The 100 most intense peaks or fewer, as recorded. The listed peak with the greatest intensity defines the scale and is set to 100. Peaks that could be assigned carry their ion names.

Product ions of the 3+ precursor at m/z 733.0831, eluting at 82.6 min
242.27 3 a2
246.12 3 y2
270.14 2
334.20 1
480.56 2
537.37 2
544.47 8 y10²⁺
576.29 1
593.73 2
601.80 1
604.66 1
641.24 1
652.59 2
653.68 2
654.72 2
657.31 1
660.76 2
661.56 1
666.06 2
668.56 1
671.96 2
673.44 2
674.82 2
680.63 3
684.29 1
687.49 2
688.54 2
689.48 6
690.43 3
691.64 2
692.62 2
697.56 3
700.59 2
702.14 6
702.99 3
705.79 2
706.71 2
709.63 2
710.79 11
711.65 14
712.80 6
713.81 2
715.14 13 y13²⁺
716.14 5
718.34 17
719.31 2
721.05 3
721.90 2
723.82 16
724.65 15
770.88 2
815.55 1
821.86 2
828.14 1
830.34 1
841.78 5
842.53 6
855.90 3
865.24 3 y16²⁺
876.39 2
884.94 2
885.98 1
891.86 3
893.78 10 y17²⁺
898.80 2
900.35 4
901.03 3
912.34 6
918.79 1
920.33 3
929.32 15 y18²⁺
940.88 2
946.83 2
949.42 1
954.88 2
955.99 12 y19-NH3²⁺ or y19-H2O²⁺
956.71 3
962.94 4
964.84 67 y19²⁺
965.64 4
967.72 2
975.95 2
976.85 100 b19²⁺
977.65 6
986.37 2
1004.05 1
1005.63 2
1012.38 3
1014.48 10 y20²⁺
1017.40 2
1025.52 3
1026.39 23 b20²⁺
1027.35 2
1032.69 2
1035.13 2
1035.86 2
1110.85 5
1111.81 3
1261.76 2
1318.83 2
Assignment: [+57.0215]-IVAAGSGRVLESGERVALEVK
Probability correct: 80%
Close rivals: none in contention
Neutral mass: 2196.227 Da

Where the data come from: The sample was taken from Bacillus subtilis subsp. subtilis str. 168. Recorded for this sample: strain: 168 trp+; material: cells; extract: Lys-C digest; method: LTQ Orbitrap Elite, CID. For these spectra the fragmentation method was CID. Fragments were measured at unit resolution, so match them within 0.5 m/z.